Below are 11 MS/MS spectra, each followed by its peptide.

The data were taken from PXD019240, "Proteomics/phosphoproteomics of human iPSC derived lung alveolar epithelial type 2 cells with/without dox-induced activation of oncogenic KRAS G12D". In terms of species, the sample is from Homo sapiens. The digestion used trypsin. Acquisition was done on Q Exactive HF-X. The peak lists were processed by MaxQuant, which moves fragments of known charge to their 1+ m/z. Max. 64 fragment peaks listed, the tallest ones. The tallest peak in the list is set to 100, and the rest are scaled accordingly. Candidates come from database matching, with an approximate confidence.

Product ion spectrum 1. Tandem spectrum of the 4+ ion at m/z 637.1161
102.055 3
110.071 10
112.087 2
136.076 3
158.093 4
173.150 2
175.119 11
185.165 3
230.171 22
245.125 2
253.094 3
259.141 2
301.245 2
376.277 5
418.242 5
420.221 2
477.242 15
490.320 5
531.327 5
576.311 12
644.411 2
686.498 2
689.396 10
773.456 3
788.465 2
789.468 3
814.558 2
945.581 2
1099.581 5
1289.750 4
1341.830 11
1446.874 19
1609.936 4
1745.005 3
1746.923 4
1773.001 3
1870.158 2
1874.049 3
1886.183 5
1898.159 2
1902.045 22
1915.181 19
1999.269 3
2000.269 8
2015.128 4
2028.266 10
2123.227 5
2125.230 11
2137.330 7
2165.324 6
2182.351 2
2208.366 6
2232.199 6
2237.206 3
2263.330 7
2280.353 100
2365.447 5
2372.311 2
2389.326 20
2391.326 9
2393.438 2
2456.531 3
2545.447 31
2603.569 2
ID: [TMT6plex]-VK[TMT6plex]QC[Carbamidomethyl]K[TMT6plex]DYYEILGVSR
Estimated confidence: 0.99
Alternative assignments: -
Modifications: a TMT 6/10/11-plex tag on the N-terminus, a TMT 6/10/11-plex tag on K2, carbamidomethylation on C4 and a TMT 6/10/11-plex tag on K5 | Error: +0.4 ppm | Protein: DnaJ homolog subfamily B member 12 (DNAJB12, Q9NXW2) | Precursor neutral mass: 2544.435 Da
Peak annotations:
mz,ion
102.055,Imm-E
112.087,Imm-R-NH3
136.076,Imm-Y
158.093,y1-NH3
175.119,y1
230.171,cleaved tag
245.125,y2-NH3
301.245,a1
418.242,y4
531.327,y5
644.411,y6
686.498,b2
773.456,y7
814.558,b3
1099.581,y9
1446.874,b6
1609.936,b7
1745.005,a8
1773.001,b8
1874.049,a9
1902.045,b9
2015.128,b10
2545.447,p

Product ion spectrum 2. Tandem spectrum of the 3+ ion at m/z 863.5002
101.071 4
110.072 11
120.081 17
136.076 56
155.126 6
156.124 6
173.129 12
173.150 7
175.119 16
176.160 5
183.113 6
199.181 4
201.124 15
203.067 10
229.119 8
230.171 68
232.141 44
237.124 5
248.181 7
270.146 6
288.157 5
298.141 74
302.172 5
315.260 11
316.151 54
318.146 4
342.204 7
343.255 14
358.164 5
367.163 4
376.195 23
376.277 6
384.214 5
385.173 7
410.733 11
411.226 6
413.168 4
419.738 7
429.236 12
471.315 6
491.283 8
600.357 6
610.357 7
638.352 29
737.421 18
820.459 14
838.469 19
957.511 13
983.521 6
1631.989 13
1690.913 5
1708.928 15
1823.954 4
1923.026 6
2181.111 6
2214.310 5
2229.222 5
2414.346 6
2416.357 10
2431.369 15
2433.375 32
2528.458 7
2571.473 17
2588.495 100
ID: [TMT6plex]-IQELEDLLAK[TMT6plex]EK[TMT6plex]DNSR
Estimated confidence: 0.90
Alternative assignments: -
Modifications: a TMT 6/10/11-plex tag on the N-terminus, a TMT 6/10/11-plex tag on K10 and a TMT 6/10/11-plex tag on K12 | Error: -0.1 ppm | Protein: Lamin-B1 (LMNB1, P20700) | Precursor neutral mass: 2587.479 Da
Peak annotations:
mz,ion
101.071,Imm-Q
175.119,y1
230.171,cleaved tag
315.260,a1
343.255,b1
376.195,y3
471.315,b2
600.357,b3
957.511,b6
1631.989,y10
2229.222,y15-NH3
2588.495,p

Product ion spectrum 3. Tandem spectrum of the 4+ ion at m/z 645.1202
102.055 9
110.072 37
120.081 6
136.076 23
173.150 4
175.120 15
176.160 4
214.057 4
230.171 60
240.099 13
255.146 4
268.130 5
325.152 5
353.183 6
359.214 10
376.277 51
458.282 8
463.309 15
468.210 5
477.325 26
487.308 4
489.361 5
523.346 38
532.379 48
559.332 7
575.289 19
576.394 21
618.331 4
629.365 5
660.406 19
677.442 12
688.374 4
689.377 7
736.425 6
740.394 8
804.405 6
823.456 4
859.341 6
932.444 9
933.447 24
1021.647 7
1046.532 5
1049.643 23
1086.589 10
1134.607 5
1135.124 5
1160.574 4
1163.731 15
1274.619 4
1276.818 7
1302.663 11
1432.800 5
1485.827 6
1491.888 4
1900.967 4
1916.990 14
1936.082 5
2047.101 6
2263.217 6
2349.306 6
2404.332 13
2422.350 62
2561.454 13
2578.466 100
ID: [TMT6plex]-GLK[TMT6plex]YELISETGGSHDK[TMT6plex]R
Estimated confidence: 0.90
Alternative assignments: -
Modifications: a TMT 6/10/11-plex tag on the N-terminus, a TMT 6/10/11-plex tag on K3 and a TMT 6/10/11-plex tag on K16 | Error: -0.5 ppm | Precursor neutral mass: 2576.452 Da
Peak annotations:
mz,ion
102.055,Imm-E
110.072,Imm-H
136.076,Imm-Y
175.120,y1
230.171,cleaved tag
532.379,y2
1021.647,a5
1049.643,b5
1086.589,y8
1302.663,y10
1491.888,b9

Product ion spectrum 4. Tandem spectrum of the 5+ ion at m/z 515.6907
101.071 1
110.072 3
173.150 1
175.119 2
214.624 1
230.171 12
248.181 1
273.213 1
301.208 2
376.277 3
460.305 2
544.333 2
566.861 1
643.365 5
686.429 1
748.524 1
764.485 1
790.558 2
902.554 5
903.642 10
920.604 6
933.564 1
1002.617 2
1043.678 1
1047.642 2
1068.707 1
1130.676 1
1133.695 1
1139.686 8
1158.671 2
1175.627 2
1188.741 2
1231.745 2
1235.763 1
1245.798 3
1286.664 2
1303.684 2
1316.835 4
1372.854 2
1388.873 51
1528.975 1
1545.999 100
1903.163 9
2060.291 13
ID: [TMT6plex]-K[TMT6plex]WEQQLQEEQEQK[TMT6plex]R
Estimated confidence: 0.90
Alternative assignments: -
Modifications: a TMT 6/10/11-plex tag on the N-terminus, a TMT 6/10/11-plex tag on K1 and a TMT 6/10/11-plex tag on K13 | Error: +0.0 ppm | Protein: LIM domain only protein 7 (LMO7, Q8WWI1) | Precursor neutral mass: 2573.417 Da
Peak annotations:
mz,ion
101.071,Imm-Q
175.119,y1
230.171,cleaved tag
902.554,b3
1130.676,a5
1158.671,b5
1175.627,y7
1286.664,y8-NH3
1303.684,y8

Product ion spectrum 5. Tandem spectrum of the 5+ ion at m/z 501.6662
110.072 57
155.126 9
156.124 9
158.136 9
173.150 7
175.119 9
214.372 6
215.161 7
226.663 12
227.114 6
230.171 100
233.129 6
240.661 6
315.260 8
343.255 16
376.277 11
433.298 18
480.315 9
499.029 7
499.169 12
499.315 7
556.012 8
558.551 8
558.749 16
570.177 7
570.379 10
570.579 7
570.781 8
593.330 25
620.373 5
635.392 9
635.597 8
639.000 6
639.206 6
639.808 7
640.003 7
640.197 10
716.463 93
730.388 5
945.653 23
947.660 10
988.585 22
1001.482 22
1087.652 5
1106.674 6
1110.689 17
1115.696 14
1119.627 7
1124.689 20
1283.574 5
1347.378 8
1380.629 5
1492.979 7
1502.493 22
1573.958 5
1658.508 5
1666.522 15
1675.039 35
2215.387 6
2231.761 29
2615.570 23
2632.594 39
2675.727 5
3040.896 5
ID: [TMT6plex]-IHTGEK[TMT6plex]PYEC[Carbamidomethyl]THC[Carbamidomethyl]GK[TMT6plex]
Estimated confidence: 0.99
Alternative assignments: -
Modifications: a TMT 6/10/11-plex tag on the N-terminus, a TMT 6/10/11-plex tag on K6, carbamidomethylation on C10, carbamidomethylation on C13 and a TMT 6/10/11-plex tag on K15 | Error: +1.0 ppm | Protein: Zinc finger protein 544 (ZNF544, Q6NX49) | Precursor neutral mass: 2503.295 Da
Peak annotations:
mz,ion
110.072,Imm-H
230.171,cleaved tag
240.661,b2²⁺
315.260,a1
343.255,b1
376.277,y1
433.298,y2
480.315,b2
593.330,y3
620.373,b4-H2O
730.388,y4
1106.674,b6-H2O
1124.689,b6
1283.574,y8
1380.629,y9

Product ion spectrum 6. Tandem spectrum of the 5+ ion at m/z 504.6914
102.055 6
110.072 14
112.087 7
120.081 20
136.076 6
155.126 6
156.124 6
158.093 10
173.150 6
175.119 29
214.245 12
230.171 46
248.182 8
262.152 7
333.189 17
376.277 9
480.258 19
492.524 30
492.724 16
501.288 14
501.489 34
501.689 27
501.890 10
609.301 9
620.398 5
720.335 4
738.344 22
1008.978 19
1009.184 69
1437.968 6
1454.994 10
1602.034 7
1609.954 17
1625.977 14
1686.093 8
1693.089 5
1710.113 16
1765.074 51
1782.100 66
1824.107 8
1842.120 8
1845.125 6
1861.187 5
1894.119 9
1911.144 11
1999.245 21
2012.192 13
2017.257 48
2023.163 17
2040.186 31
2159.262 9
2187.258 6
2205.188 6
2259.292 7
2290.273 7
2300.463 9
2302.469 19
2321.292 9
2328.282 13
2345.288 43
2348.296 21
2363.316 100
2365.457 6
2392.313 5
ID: [TMT6plex]-RK[TMT6plex]PERK[TMT6plex]PSDEEFASR
Estimated confidence: 0.90
Alternative assignments: -
Modifications: a TMT 6/10/11-plex tag on the N-terminus, a TMT 6/10/11-plex tag on K2 and a TMT 6/10/11-plex tag on K6 | Error: -0.7 ppm | Protein: Rho guanine nucleotide exchange factor 7 (ARHGEF7, Q14155) | Precursor neutral mass: 2518.421 Da
Peak annotations:
mz,ion
102.055,Imm-E
112.087,Imm-R-NH3
120.081,Imm-F
158.093,y1-NH3
175.119,y1
230.171,cleaved tag
262.152,y2
333.189,y3
480.258,y4
501.288,p-NH3⁵⁺
501.489,p-NH3⁵⁺+i
501.689,p-NH3⁵⁺+2i
501.890,p-NH3⁵⁺+3i
609.301,y5
720.335,y6-H2O
738.344,y6
1765.074,b9-NH3
1782.100,b9
1894.119,b10-NH3
1911.144,b10
2012.192,a11
2023.163,b11-NH3
2040.186,b11
2159.262,a12
2187.258,b12
2328.282,b14-NH3

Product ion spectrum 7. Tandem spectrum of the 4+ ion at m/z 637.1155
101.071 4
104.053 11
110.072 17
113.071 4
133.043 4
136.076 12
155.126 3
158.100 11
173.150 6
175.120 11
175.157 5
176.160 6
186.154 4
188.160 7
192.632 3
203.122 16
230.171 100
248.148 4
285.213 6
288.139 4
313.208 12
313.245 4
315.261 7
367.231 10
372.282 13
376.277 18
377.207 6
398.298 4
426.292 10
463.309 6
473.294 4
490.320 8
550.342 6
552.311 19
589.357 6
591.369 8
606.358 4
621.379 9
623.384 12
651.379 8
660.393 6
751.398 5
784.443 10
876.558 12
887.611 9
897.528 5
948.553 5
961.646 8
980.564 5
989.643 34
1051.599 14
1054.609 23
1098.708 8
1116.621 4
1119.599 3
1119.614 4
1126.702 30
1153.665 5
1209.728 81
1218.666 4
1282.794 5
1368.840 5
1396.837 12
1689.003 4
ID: [TMT6plex]-TSTK[TMT6plex]LHVGNISPTC[Carbamidomethyl]TNK[TMT6plex]
Estimated confidence: 0.99
Alternative assignments: -
Modifications: a TMT 6/10/11-plex tag on the N-terminus, a TMT 6/10/11-plex tag on K4, carbamidomethylation on C14 and a TMT 6/10/11-plex tag on K17 | Error: +1.0 ppm | Protein: RNA-binding protein 4 (RBM4, Q9BWF3) | Precursor neutral mass: 2544.433 Da
Peak annotations:
mz,ion
110.072,Imm-H
133.043,Imm-C(cam)
230.171,cleaved tag
376.277,y1
473.294,y2-NH3
490.320,y2
591.369,y3
751.398,y4
876.558,b4
961.646,a5
989.643,b5
1098.708,a6
1126.702,b6
1282.794,b8
1368.840,a9
1396.837,b9

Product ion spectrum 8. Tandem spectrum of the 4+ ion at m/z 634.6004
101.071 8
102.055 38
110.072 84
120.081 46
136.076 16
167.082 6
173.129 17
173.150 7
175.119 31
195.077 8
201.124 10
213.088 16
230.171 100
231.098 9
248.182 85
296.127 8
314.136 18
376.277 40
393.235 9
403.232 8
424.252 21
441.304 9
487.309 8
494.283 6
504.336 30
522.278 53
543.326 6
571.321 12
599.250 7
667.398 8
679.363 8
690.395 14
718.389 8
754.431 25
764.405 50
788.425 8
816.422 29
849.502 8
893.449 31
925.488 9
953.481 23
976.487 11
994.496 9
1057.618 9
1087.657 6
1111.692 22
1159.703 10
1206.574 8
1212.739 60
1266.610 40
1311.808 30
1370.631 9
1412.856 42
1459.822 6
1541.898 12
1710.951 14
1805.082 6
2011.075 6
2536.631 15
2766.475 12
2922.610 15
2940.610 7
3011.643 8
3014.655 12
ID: [TMT6plex]-YEIEETETVTK[TMT6plex]SYQK[TMT6plex]
Estimated confidence: 0.99
Alternative assignments: -
Modifications: a TMT 6/10/11-plex tag on the N-terminus, a TMT 6/10/11-plex tag on K11 and a TMT 6/10/11-plex tag on K15 | Error: +0.0 ppm | Protein: Caldesmon (CALD1, Q05682) | Precursor neutral mass: 2534.372 Da
Peak annotations:
mz,ion
101.071,Imm-Q
102.055,Imm-E
136.076,Imm-Y
230.171,cleaved tag
376.277,y1
393.235,b1
487.309,y2-NH3
494.283,a2
504.336,y2
522.278,b2
667.398,y3
754.431,y4
764.405,b4
893.449,b5
976.487,b6-H2O
994.496,b6
1111.692,y5
1206.574,b8-H2O
1212.739,y6
1311.808,y7
1412.856,y8
1541.898,y9

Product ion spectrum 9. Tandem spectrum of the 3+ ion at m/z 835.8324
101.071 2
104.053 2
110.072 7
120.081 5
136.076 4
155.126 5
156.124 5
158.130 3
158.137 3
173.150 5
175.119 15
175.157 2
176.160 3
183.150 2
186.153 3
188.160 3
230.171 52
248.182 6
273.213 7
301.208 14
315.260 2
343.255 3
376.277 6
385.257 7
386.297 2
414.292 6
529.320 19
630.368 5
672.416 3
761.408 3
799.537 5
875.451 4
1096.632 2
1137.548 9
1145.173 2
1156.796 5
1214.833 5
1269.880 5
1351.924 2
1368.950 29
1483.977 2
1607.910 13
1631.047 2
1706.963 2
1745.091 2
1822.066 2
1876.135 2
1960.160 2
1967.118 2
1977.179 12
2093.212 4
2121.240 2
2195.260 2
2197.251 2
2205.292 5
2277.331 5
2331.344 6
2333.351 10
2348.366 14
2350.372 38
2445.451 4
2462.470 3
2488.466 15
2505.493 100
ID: [TMT6plex]-ALDTMNFDVIK[TMT6plex]GK[TMT6plex]PIR
Estimated confidence: 0.99
Alternative assignments: -
Modifications: a TMT 6/10/11-plex tag on the N-terminus, a TMT 6/10/11-plex tag on K11 and a TMT 6/10/11-plex tag on K13 | Error: -0.1 ppm | Protein: Polyadenylate-binding protein 4 (PABPC4, Q13310) | Precursor neutral mass: 2504.475 Da
Peak annotations:
mz,ion
104.053,Imm-M
120.081,Imm-F
175.119,y1
230.171,cleaved tag
273.213,a1
301.208,b1
385.257,y3
386.297,a2
414.292,b2
529.320,b3
630.368,b4
761.408,b5
799.537,y5
875.451,b6
1137.548,b8
1156.796,y6
1269.880,y7
1351.924,y8-NH3
1368.950,y8
1483.977,y9
1631.047,y10
1706.963,b11
1745.091,y11
1876.135,y12
1960.160,y13-NH3
1977.179,y13
2121.240,b13
2205.292,y15
2505.493,p

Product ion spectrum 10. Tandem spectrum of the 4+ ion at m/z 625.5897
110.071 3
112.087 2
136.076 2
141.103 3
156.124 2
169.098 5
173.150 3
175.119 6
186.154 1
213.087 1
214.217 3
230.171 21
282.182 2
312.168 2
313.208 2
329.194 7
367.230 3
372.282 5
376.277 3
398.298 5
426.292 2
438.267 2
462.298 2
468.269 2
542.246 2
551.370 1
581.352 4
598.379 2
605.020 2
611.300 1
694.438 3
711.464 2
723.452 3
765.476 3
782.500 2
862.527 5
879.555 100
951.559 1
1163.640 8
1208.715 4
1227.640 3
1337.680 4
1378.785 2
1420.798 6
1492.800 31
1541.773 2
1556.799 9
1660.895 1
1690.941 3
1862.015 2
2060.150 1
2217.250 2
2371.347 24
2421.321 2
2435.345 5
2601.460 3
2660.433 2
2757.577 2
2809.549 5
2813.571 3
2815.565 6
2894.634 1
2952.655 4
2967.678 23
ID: [TMT6plex]-M[Oxidation]IM[Oxidation]ATNRPDTLDPALLRPGR
Estimated confidence: 0.90
Alternative assignments: -
Modifications: a TMT 6/10/11-plex tag on the N-terminus, oxidation on M1 and oxidation on M3 | Error: -0.1 ppm | Protein: 26S proteasome regulatory subunit 10B (PSMC6, P62333) | Precursor neutral mass: 2498.330 Da
Peak annotations:
mz,ion
112.087,Imm-R-NH3
141.103,int PA-CO
169.098,int PA
175.119,y1
213.087,int PD
230.171,cleaved tag
282.182,int PAL
312.168,y3-NH3
329.194,y3
426.292,b2-CH4SO
462.298,a2
468.269,y4-NH3
542.246,int PDTLD
551.370,int PALLR
581.352,y5-NH3
598.379,y5
694.438,y6-NH3
711.464,y6
765.476,y7-NH3
782.500,y7
862.527,y8-NH3
879.555,y8
1208.715,y11
1227.640,b9-CH4SO
1420.798,y13
1556.799,b12-CH4SO
1690.941,y15

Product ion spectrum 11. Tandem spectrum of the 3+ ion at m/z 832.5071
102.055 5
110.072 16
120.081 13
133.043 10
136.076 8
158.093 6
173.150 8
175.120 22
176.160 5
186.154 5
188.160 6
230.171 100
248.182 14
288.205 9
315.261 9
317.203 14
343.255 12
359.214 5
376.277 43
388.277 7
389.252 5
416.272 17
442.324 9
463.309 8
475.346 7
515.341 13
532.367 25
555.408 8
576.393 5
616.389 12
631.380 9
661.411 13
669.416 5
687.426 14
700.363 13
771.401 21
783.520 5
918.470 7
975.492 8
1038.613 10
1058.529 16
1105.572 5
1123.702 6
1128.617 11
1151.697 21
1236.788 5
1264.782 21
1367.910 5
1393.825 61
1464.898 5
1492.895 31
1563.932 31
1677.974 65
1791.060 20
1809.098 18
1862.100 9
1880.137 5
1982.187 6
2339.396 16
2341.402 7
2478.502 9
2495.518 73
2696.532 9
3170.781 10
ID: [TMT6plex]-SVVTAPIIK[TMT6plex]GNLGANLSGLGR
Estimated confidence: 0.90
Alternative assignments: -
Modifications: a TMT 6/10/11-plex tag on the N-terminus and a TMT 6/10/11-plex tag on K9 | Error: -0.2 ppm | Protein: Nuclear factor related to kappa-B-binding protein (NFRKB, Q6P4R8) | Precursor neutral mass: 2494.499 Da
Peak annotations:
mz,ion
158.093,y1-NH3
175.120,y1
230.171,cleaved tag
317.203,b1
388.277,a2
416.272,b2
515.341,b3
616.389,b4
669.416,b5-H2O
687.426,b5
1128.617,y12
1367.910,b9
1809.098,y16
1880.137,y17
2495.518,p